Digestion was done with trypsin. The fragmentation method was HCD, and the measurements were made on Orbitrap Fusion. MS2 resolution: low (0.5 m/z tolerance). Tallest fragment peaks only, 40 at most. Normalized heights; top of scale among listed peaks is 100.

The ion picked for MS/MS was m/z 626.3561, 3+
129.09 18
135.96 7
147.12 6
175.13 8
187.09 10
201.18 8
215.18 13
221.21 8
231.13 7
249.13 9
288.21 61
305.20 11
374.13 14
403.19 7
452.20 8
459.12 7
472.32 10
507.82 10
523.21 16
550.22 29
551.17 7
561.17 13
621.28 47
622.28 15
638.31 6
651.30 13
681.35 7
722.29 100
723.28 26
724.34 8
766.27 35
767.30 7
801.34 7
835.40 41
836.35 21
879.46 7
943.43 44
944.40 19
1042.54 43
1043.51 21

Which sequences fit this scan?
FTLKAPIDGVITAFDLR (confidence 99%)

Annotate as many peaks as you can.
175.13  y1
288.21  y2
403.19  y3
550.22  y4
621.28  y5
722.29  y6
835.40  y7
249.13  b2
561.17  b5
943.43  b9
1042.54  b10
231.13  b2-H2O
472.32  b9^2+ or b4-H2O
551.17  y4 M+1
622.28  y5 M+1
723.28  y6 M+1
836.35  y7 M+1
944.40  b9 M+1
1043.51  b10 M+1

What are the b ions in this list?
b2, b5, b9 and b10.

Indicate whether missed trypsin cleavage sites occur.
1, C-terminal to K4.

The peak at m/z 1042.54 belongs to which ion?
The peak at m/z 1042.54 belongs to b10, i.e. the first 10 residues (FTLKAPIDGV), charge 1+.

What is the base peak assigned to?
m/z 722.29 corresponds to y6, i.e. the last 6 residues (TAFDLR), charge 1+.